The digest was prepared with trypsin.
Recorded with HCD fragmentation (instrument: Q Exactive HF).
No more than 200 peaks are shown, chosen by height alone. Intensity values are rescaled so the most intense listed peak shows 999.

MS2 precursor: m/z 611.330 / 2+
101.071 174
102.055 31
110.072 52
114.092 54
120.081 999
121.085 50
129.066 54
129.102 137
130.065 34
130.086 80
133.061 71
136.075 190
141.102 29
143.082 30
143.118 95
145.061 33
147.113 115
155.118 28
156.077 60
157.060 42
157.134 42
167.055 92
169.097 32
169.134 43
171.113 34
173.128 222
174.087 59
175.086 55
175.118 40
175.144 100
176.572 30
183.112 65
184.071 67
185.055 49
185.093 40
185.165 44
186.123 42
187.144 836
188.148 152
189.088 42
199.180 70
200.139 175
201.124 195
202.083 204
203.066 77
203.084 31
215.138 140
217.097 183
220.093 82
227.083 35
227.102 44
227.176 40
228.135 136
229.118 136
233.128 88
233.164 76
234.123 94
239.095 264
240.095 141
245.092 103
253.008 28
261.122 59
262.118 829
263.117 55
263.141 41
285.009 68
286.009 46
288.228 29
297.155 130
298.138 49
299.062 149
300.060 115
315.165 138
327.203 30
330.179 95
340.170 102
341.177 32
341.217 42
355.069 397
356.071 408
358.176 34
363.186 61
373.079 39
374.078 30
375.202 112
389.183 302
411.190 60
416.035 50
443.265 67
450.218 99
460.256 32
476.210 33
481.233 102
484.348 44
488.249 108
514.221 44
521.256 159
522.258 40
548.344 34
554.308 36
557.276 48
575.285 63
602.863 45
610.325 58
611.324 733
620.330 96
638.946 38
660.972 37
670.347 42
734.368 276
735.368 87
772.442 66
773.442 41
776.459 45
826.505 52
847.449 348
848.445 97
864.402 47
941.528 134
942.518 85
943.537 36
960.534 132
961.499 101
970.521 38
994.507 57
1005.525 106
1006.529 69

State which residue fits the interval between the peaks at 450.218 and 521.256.
A gap of 71.038 fits alanine (A), residue mass 71.037.

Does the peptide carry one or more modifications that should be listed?
None.

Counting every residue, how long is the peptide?
Residue count: 11.

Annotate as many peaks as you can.
mz,ion
147.113,y1
363.186,y3
450.218,y4
521.256,y5
620.330,y6
734.368,y7
847.449,y8
960.534,y9
262.118,b2
375.202,b3
129.102,y1-H2O
130.086,y1-NH3
942.518,y9-H2O
245.092,b2-NH3
358.176,b3-NH3
234.123,a2
611.324,prec 2+
327.203,int(INV)
341.217,int(NII)
102.055,E immonium
120.081,F immonium
121.085,F immonium isotope
522.258,y5 isotope
735.368,y7 isotope

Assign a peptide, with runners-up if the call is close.
  FNIINVASSEK, firm

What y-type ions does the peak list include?
y1, y3, y4, y5, y6, y7, y8 and y9.

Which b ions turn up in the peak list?
b2 and b3.

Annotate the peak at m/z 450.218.
m/z: 450.218 | Ion: y4 | Description: the last 4 residues (SSEK), charge 1+

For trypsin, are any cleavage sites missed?
The peptide contains none.